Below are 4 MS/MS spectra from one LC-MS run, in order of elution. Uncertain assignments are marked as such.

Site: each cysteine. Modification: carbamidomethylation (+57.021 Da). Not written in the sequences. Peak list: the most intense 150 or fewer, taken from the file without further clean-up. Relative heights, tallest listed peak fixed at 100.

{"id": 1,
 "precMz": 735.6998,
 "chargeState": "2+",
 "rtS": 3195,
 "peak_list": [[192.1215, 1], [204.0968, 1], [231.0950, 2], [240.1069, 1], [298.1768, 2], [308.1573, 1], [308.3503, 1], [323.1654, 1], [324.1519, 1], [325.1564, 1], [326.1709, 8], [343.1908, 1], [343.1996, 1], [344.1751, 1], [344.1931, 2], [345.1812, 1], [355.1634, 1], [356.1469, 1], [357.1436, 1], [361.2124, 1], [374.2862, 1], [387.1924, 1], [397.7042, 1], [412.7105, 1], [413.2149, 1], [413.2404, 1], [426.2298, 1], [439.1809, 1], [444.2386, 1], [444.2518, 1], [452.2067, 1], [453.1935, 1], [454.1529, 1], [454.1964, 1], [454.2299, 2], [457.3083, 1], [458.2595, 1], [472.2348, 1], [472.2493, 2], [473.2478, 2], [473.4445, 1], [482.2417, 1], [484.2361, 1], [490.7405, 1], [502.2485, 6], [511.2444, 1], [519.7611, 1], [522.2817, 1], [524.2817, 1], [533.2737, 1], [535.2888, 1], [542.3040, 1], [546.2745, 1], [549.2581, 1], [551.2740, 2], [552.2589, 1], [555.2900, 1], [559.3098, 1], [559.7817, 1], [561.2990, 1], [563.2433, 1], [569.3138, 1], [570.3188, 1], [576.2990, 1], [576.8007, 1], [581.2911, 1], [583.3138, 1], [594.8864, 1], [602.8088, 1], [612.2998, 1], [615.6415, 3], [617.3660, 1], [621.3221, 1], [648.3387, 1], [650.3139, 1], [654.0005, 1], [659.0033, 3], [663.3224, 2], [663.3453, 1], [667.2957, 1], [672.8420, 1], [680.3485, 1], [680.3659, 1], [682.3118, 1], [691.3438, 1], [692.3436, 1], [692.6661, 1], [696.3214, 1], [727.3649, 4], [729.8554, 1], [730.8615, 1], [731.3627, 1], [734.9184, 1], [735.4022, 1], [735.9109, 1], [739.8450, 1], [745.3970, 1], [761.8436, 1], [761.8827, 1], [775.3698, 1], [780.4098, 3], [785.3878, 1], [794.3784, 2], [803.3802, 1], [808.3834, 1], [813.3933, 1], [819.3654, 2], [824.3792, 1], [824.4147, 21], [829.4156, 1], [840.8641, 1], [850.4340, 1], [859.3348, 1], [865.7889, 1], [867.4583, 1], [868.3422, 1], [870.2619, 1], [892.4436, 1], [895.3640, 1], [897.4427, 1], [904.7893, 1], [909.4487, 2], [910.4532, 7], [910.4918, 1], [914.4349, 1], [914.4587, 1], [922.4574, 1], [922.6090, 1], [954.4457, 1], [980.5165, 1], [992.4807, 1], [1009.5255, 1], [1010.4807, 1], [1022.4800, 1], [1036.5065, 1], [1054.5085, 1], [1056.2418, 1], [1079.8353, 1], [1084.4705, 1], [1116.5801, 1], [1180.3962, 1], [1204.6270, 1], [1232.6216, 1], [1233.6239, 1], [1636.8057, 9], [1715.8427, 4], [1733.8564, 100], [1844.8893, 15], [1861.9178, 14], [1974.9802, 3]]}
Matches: no peptide assigned

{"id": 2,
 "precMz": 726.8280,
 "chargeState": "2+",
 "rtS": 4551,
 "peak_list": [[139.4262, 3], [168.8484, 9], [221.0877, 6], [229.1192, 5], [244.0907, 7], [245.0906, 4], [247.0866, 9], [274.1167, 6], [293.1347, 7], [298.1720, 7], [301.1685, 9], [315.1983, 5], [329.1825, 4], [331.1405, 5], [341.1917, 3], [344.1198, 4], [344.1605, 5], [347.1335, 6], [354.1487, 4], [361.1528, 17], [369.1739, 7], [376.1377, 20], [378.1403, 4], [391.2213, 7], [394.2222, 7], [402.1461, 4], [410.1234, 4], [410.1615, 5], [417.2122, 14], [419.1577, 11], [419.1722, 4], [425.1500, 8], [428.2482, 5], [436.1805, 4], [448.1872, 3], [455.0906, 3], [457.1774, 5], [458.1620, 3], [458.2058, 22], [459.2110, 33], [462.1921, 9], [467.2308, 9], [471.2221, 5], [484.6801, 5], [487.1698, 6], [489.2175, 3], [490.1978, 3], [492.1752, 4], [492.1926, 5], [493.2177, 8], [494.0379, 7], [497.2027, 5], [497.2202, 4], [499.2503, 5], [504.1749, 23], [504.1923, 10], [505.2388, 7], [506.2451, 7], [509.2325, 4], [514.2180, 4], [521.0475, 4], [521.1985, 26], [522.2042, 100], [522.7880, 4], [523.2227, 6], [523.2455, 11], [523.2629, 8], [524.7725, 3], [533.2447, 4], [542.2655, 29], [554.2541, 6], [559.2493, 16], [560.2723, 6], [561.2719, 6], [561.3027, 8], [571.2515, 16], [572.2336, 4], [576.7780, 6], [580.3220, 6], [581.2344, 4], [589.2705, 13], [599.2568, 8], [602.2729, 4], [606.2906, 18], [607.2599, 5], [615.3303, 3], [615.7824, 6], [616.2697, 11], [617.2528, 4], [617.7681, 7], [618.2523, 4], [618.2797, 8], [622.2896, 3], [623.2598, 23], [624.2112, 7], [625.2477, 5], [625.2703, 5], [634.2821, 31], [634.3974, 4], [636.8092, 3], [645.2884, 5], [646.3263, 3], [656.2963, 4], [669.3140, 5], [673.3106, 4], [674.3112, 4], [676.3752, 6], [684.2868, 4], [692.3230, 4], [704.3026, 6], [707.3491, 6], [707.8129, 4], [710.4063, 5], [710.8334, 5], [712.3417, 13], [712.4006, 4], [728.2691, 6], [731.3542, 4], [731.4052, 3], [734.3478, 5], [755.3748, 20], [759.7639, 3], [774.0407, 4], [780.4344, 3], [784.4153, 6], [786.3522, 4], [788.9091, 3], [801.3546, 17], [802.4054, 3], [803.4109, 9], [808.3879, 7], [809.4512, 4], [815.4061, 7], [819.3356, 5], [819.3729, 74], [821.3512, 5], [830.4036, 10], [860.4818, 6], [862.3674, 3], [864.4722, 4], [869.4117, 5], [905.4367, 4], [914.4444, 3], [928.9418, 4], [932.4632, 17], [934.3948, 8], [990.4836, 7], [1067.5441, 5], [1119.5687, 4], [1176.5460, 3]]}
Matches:
- GDQYGLPVTPMM[Oxidation]Q [50%]
- GDQYGLPVTPM[Oxidation]MQ [35%]
Annotation for the leading candidate: y3 at 425.1500 | y4 at 522.2042 | y7 at 819.3729 | y8 at 932.4632 | b5 at 521.1985 | b6 at 634.2821 | b8 at 830.4036 | y3-64 at 361.1528 | y4-64 at 458.2058 | y4-18 at 504.1923 | y7-64 at 755.3748 | y7-18 at 801.3546 | y8-18 at 914.4444 | b5-17 at 504.1749 | b6-18 at 616.2697 | b6-17 at 617.2528 | a6 at 606.2906 | a8 at 802.4054 | int(PMM[Oxidation]) at 376.1377

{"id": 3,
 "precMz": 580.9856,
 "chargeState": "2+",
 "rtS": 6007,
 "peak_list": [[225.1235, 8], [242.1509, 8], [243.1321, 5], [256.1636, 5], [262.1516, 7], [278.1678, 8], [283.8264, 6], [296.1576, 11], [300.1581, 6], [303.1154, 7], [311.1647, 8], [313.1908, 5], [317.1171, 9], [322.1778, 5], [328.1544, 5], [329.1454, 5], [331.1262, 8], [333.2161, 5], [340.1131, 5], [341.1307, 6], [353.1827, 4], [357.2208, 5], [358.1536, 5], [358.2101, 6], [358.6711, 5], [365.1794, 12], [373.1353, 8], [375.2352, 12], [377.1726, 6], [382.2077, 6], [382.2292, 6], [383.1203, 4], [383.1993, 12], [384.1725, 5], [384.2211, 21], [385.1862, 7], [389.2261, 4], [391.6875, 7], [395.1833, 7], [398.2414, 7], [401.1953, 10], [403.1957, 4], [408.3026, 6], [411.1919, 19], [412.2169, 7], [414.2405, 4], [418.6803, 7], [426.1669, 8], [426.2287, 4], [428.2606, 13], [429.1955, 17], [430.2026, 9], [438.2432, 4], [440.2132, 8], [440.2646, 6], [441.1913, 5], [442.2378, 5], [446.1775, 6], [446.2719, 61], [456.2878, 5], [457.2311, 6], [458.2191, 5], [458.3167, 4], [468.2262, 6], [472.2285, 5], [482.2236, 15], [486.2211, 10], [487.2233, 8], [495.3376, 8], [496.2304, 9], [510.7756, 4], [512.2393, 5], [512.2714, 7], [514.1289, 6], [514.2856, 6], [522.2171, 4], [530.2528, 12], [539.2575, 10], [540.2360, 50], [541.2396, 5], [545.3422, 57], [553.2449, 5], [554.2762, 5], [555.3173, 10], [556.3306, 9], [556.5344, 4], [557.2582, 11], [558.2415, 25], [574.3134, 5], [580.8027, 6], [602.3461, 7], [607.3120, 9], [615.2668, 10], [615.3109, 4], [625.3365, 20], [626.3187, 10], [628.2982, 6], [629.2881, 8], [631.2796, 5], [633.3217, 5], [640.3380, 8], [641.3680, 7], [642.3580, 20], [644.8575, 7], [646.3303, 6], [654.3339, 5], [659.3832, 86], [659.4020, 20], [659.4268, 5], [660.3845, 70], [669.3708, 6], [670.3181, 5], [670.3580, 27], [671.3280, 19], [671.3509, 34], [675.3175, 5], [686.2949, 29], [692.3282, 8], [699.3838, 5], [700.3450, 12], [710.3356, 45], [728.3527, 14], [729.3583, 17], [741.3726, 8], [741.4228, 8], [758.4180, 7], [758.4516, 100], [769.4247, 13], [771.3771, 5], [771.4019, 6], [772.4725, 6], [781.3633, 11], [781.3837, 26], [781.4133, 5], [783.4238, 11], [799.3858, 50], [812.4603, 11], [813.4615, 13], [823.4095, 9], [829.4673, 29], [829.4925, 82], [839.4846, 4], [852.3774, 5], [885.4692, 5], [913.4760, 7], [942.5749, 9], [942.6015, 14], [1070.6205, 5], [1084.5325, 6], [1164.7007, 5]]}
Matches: no peptide assigned

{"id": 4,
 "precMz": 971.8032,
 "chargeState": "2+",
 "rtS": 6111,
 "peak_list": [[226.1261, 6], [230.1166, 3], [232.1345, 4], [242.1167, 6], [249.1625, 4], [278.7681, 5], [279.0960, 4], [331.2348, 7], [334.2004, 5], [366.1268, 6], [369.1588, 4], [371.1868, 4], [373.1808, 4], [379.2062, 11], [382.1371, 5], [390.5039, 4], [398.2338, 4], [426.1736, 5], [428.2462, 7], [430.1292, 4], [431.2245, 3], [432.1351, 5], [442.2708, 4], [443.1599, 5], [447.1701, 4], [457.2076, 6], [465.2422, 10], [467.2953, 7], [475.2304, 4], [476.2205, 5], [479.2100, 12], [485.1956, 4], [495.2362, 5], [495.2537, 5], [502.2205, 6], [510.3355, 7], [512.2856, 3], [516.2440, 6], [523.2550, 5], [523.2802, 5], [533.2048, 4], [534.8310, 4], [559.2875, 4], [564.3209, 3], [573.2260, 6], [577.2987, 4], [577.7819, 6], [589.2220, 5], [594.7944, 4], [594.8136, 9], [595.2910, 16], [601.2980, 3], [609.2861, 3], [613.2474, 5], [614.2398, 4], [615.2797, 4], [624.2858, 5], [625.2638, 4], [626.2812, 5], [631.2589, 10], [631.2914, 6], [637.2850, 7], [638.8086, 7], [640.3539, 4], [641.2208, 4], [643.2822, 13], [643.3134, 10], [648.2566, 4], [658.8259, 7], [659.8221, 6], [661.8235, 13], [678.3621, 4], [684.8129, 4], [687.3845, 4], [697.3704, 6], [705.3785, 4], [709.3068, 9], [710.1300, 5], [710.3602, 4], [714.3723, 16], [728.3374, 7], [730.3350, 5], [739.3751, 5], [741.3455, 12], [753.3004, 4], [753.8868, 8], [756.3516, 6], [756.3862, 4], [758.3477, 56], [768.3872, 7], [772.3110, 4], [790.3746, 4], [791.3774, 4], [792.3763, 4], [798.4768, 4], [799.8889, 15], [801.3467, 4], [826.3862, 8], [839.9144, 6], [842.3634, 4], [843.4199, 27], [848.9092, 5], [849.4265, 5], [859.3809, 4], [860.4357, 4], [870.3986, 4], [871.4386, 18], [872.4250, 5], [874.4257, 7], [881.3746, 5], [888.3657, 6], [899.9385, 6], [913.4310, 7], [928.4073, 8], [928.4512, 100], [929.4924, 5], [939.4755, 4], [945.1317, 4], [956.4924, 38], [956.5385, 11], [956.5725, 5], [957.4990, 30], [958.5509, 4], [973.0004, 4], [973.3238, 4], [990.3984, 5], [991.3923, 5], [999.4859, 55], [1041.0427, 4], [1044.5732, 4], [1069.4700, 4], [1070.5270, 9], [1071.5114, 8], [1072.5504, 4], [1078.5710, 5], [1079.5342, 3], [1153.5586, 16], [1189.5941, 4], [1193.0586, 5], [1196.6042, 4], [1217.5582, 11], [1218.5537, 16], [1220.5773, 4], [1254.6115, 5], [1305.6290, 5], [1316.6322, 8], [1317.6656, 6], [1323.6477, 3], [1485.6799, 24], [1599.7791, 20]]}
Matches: no reliable match

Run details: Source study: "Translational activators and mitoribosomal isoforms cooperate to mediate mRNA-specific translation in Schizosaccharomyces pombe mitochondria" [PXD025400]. The sample was obtained from Schizosaccharomyces pombe 927. Sample details: material: mitochondria; extract: anti-cMyc immunoprecipitate. Protease: trypsin. MS/MS acquired on timsTOF Pro.